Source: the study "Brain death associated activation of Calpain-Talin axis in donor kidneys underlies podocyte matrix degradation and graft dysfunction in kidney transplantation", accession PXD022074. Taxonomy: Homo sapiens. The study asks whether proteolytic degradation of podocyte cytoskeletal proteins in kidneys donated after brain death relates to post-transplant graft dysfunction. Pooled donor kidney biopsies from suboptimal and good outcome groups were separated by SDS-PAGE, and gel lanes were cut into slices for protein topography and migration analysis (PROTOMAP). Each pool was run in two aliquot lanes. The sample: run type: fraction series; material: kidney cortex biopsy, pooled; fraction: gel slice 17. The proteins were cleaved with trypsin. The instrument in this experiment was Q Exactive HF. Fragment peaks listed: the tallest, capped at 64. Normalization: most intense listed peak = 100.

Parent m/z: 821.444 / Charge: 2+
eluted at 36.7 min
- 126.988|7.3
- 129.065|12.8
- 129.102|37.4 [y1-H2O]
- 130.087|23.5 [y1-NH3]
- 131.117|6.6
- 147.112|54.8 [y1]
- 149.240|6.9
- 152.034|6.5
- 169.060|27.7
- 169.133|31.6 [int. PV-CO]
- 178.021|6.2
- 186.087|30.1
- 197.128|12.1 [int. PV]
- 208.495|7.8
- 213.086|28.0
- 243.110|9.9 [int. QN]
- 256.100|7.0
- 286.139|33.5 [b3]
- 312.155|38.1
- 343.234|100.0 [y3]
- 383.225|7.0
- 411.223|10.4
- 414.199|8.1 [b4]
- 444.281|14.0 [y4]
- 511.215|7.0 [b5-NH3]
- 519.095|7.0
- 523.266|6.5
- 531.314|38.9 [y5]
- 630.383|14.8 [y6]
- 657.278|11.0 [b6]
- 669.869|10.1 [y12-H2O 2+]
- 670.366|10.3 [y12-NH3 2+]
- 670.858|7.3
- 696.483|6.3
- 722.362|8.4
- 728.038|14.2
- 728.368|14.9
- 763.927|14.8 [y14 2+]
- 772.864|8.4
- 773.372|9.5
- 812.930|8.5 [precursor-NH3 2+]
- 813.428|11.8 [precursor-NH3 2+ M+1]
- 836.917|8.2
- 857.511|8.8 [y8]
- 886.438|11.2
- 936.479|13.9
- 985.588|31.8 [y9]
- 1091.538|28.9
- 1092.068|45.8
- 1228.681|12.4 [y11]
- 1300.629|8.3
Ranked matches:
1. DGLQNEKNIVSTPVK - 99%
Mods: none
Explained intensity: 56%
Backbone bonds with an ion: 10 of 14
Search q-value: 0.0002
Neutral mass: 1640.873 Da